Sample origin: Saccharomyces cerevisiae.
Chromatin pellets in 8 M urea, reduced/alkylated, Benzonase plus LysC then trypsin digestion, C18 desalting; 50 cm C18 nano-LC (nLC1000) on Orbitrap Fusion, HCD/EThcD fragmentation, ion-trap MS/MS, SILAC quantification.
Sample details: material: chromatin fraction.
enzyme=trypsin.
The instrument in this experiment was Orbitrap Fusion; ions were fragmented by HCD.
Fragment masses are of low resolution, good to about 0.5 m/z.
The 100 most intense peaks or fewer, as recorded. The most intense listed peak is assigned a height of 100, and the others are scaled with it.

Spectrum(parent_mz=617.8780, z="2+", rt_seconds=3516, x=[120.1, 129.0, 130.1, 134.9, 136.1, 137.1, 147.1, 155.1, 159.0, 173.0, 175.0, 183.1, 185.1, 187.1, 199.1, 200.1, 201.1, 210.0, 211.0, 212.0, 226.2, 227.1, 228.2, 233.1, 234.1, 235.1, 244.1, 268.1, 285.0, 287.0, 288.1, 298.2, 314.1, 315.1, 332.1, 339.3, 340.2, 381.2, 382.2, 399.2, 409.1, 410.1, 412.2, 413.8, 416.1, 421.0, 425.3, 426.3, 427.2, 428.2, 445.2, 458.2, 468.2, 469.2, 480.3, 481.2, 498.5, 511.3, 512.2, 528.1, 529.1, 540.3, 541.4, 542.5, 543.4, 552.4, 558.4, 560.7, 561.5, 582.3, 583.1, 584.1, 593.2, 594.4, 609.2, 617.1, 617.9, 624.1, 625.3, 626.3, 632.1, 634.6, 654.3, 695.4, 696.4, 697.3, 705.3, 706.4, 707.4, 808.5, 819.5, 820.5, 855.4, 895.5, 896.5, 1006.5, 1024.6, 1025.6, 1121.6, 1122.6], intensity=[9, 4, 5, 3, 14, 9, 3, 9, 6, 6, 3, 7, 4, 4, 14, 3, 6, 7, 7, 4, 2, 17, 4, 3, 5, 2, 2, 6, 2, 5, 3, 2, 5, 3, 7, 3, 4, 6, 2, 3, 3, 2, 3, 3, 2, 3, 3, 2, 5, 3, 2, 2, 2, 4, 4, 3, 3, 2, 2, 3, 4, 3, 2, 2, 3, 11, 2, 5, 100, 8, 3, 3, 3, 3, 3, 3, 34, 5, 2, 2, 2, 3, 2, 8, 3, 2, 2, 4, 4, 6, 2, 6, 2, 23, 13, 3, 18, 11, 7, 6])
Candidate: IPESLINSLIK[Label:13C(6)15N(2)]
ID confidence: 0.99
Could also be: -
Formula: C50[13C]6H99N11[15N]2O17 | Calculated mass: 1233.7424 Da | Intensity explained: 45% | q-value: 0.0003 | From protein: Saccharolysin (PRD1, P25375) | Observed mass: 1233.741 Da
Fragment ions: 155.1 -> y1+ | 183.1 -> a2+ | 211.0 -> b2+ | 268.1 -> y2+ | 340.2 -> b3+ | 381.2 -> y3+ | 399.2 -> a4+ | 409.1 -> b4-H2O+ | 427.2 -> b4+ | 468.2 -> y4+ | 540.3 -> b5+ | 552.4 -> y10-H2O++ | 561.5 -> y10++ | 582.3 -> y5+ | 583.1 -> y5+ isotope | 695.4 -> y6+ | 696.4 -> y6+ isotope | 808.5 -> y7+ | 895.5 -> y8+ | 896.5 -> y8+ isotope | 1024.6 -> y9+ | 1025.6 -> y9+ isotope | 1121.6 -> y10+ | 1122.6 -> y10+ isotope